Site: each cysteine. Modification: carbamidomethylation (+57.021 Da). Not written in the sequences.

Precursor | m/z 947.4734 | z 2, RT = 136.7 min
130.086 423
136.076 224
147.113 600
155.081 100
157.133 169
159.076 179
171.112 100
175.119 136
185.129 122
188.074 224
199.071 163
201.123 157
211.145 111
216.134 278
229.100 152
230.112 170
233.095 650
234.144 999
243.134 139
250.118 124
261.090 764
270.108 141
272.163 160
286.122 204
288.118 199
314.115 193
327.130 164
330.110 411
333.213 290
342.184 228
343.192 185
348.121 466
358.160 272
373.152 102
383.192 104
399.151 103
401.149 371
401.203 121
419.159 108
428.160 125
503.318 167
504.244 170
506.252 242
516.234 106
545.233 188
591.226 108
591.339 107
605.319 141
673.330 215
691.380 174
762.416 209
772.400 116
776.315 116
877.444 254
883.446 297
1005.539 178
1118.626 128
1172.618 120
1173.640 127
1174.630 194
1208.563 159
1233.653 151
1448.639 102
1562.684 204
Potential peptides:
1. MESALEDLKDAGMGLVSK: 0.99
Modifications: none; Theoretical neutral mass: 1892.9224 Da; Matched intensity: 61%; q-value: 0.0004; Protein match: Flagellar associated protein (CHLRE_14g614850v5, A0A2K3CXH6); Taxon: Chlamydomonas reinhardtii; Precursor neutral mass: 1892.932 Da; Stretches of unproven order: M1-E2, L5-E6, G12-M13
Fragment assignments:
130.086 → y1-NH3
147.113 → y1
157.133 → internal AL-CO
159.076 → internal SA
171.112 → internal GL
185.129 → internal AL
216.134 → y2-H2O
233.095 → a2
234.144 → y2
243.134 → internal LE
261.090 → b2
270.108 → internal ESA-H2O
288.118 → internal ESA
330.110 → b3-H2O
333.213 → y3
348.121 → b3
358.160 → internal LED
401.149 → b4-H2O
401.203 → internal ESAL
419.159 → b4
503.318 → y5
673.330 → y13-NH3^2
691.380 → y7
762.416 → y8
776.315 → b7
877.444 → y9
1005.539 → y10
1118.626 → y11
1233.653 → y12
1448.639 → b14

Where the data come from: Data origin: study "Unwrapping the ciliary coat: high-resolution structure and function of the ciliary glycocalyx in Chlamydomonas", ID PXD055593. The biological source of the sample is Chlamydomonas reinhardtii. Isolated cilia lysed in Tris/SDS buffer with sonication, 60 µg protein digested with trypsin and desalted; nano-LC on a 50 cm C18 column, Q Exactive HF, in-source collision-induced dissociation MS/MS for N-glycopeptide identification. Sample conditions: strain: M32; genotype: wild type; material: isolated cilia. The peptides come from proteins digested with trypsin. Instrument used: Q Exactive HF. Fragmentation used: HCD.